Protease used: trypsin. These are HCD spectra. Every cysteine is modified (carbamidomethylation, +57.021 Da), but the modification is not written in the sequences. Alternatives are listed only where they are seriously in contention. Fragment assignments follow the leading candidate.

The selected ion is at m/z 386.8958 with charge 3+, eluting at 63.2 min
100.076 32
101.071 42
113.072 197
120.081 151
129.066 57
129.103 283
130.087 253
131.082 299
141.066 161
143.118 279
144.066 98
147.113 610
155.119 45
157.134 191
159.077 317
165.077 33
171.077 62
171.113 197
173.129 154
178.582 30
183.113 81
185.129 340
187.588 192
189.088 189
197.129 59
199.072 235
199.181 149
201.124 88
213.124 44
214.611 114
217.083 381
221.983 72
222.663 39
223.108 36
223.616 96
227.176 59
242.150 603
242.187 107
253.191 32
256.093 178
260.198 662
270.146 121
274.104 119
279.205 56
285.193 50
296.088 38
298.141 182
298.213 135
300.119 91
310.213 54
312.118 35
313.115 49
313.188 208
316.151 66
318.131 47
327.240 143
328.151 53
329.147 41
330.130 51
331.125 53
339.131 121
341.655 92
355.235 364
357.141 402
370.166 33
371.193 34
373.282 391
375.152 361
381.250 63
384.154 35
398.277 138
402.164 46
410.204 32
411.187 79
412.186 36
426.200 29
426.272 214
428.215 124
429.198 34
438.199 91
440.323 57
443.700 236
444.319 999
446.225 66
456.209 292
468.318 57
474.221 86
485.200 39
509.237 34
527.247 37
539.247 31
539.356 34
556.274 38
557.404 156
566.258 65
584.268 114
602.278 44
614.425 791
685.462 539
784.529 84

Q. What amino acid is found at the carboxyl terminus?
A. Lysine (K).

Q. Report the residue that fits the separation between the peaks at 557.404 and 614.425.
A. The difference is 57.021, which corresponds to glycine (G), residue mass 57.021.

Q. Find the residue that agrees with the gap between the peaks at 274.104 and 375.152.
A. They sit 101.048 apart, and that matches threonine (T) (residue mass 101.048).

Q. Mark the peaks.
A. internal AG-28 at 101.071 | internal AG at 129.066 | y1-18 at 129.103 | y1-17 at 130.087 | a2 at 131.082 | b2-18 at 141.066 | internal VA-28 at 143.118 | y1 at 147.113 | internal LA-28 at 157.134 | b2 at 159.077 | internal VA at 171.113 | internal TV-28 at 173.129 | internal TV-18 at 183.113 | internal LA at 185.129 | internal TD-28 at 189.088 | internal TD-18 at 199.072 | internal LI-28 at 199.181 | internal TV at 201.124 | internal TD at 217.083 | y4^2 at 222.663 | internal LI at 227.176 | internal AGL at 242.150 | y2-18 at 242.187 | b3-18 at 256.093 | y2 at 260.198 | b3 at 274.104 | y5^2 at 279.205 | internal DTV-18 at 298.141 | internal LAL at 298.213 | internal TDT-18 at 300.119 | internal AGLA at 313.188 | internal DTV at 316.151 | internal TDT at 318.131 | internal GLAL at 355.235 | b4-18 at 357.141 | y3 at 373.282 | b4 at 375.152 | y4 at 444.319 | a5 at 446.225 | b5-18 at 456.209 | b5 at 474.221 | b6-18 at 527.247 | y5 at 557.404 | b7-18 at 584.268 | b7 at 602.278 | y6 at 614.425 | y7 at 685.462 | y8 at 784.529

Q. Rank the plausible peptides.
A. {"GTDTVAGLALIK": "99%"}